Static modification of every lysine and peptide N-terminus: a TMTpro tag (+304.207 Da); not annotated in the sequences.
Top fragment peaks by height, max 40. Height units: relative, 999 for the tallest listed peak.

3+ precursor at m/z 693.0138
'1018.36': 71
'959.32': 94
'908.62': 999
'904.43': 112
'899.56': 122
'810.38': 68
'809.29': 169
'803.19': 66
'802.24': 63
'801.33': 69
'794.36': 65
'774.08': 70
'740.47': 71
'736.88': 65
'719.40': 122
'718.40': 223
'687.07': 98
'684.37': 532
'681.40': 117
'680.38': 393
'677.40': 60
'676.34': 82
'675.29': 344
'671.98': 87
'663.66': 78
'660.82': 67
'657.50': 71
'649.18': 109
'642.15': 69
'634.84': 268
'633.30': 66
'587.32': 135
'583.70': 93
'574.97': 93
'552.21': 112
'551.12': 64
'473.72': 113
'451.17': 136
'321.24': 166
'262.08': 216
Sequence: LQGDAN(deam)NLHGFEVDSR [95%]
Monoisotopic mass: 2076.0197 Da
Precursor mass error: -0.1 ppm
Cleavages seen: 9 of 15
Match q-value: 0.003
Protein match: DNA-directed RNA polymerases I, II, and III subunit RPABC3 (Polr2h, Q923G2)
Residues whose order the peaks leave open: L1-D4, A5-N6, V13-D14, S15-R16
Fragment annotation:
262.08  y2
473.72  y8 2+
587.32  y10 2+ or y5-H2O
634.84  b9 2+
663.66  b10 2+
680.38  y12 2+
687.07  prec-H2O 3+
718.40  b4
719.40  b4 13C
736.88  b11 2+
801.33  b12 2+
809.29  y7
810.38  y7 13C
899.56  b14-H2O 2+
904.43  b6
908.62  b14 2+
1018.36  b7

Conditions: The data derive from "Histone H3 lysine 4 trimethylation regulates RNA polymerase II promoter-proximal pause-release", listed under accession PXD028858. Organism(s): Mus musculus. Proteolysis was carried out with trypsin. The peptide ions were fragmented by CID; the mass spectrometer was Orbitrap Fusion Lumos. The fragment scans are low resolution (about ±0.5 m/z).